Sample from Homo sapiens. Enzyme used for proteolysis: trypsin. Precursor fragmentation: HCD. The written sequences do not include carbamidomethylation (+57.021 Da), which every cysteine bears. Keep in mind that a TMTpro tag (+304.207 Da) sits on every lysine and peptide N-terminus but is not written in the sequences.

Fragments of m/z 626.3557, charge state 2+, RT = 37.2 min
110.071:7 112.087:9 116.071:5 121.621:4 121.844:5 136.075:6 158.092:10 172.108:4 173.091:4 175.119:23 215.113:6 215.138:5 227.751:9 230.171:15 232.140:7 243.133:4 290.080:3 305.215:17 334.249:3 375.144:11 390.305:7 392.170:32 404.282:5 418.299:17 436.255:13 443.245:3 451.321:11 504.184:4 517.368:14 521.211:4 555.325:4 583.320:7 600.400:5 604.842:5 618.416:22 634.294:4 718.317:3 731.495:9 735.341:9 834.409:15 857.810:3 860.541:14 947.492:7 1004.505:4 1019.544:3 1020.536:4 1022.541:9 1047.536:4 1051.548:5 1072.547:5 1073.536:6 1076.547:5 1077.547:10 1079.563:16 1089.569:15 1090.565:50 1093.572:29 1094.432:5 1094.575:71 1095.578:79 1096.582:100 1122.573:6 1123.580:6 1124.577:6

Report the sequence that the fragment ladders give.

Since the precursor at m/z 626.3557 has charge 2+, its neutral mass is 1250.697 Da.

The y ladder begins at 19.018 (water plus a proton) and is read from the C-terminus:
y1 175.119: +156.101 = R
y2 232.140: +57.021 = G
y3 392.170: +160.030 = C(+57.02)
y4 521.211: +129.041 = E
y5 634.294: +113.083 = L/I
y6 735.341: +101.047 = T
y7 834.409: +99.068 = V
MH+ - last y ion: 417.30 = L/I with the terminal +304.21

b series, N-terminal end first, starting from the mass of a proton (1.007):
b1 418.299: +417.292 = L/I with the terminal +304.21
b2 517.368: +99.069 = V
b3 618.416: +101.048 = T
b4 731.495: +113.079 = L/I
b5 860.541: +129.046 = E
Difference between MH+ less water and the last b ion: 373.15 = a gap of unknown composition

Peptide match LVTIECGR; calc. mass 1250.698 Da. The ladders do not distinguish L from I.

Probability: 99%
Annotated peaks: y3 (392.170), y1 (175.119), b3 (618.416), b1 (418.299), tag ion (305.215), y7 (834.409), b2 (517.368), b5 (860.541), y3-NH3 (375.144), y1-NH3 (158.092), b4 (731.495), y6 (735.341), immonium R-NH3 (112.087), a1 (390.305), y2 (232.140), y2-NH3 (215.113), b3-H2O (600.400), y4 (521.211), y5 (634.294), y4-NH3 (504.184), internal VTIE (443.245), y6-NH3 (718.317)